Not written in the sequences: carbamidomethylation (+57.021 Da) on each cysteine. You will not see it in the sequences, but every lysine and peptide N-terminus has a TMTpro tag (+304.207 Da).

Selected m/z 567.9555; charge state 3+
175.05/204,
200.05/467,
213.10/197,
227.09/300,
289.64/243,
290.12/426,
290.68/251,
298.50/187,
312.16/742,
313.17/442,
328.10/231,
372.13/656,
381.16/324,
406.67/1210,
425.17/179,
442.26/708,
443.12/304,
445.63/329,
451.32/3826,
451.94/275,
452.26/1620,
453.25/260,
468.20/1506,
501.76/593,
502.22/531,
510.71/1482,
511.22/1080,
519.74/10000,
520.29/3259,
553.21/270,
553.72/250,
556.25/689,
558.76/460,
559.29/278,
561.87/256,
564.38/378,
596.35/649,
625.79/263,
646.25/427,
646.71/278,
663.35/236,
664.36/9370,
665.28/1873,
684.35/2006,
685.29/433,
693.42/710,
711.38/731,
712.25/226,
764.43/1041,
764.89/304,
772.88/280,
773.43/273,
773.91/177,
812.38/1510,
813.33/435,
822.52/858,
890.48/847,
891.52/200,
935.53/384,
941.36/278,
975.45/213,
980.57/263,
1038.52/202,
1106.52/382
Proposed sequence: FPDPETDQGVHR
Certainty: confident, 99%
Mods: only the fixed ones
Chemical formula: C68[13C]7H113N19[15N]2O24
Precursor mass error: +0.2 ppm
Explained intensity: 63%
Protein: Alpha-mannosidase (KY5_7387, A0A291QLT5)
Taxon: Streptomyces formicae
Measured neutral mass: 1700.845 Da
Stretches of unproven order: P2-D3, G9-V10
Annotated peaks: 175.05 y1; 312.16 y2; 468.20 y4; 596.35 y5; 711.38 y6; 812.38 y7; 406.67 y7²⁺; 941.36 y8; 1038.52 y9; 519.74 y9²⁺; 625.79 y11²⁺; 664.36 b3; 890.48 b5; 1106.52 b7; 553.72 b7²⁺; 764.43 b11²⁺; 451.32 y4-NH3; 510.71 y9-H2O²⁺; 665.28 b3 iso1; 712.25 y6 iso1; 813.33 y7 iso1; 891.52 b5 iso1

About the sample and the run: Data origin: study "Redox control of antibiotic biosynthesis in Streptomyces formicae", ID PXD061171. The sample was prepared from Streptomyces formicae. Biomass from SFM agar (5 days, cellophane) lysed in SDS, chloroform/methanol precipitation, trypsin digestion in SDC, TMT16plex labelling, pooled, high-pH reversed-phase fractionation, LC-MS/MS on Orbitrap Eclipse. Conditions of this sample: material: whole-cell biomass; medium: SFM agar; time: 5 days growth. The digestion used trypsin. Acquired on Orbitrap Eclipse with CID. Fragment tolerance: 0.5 m/z.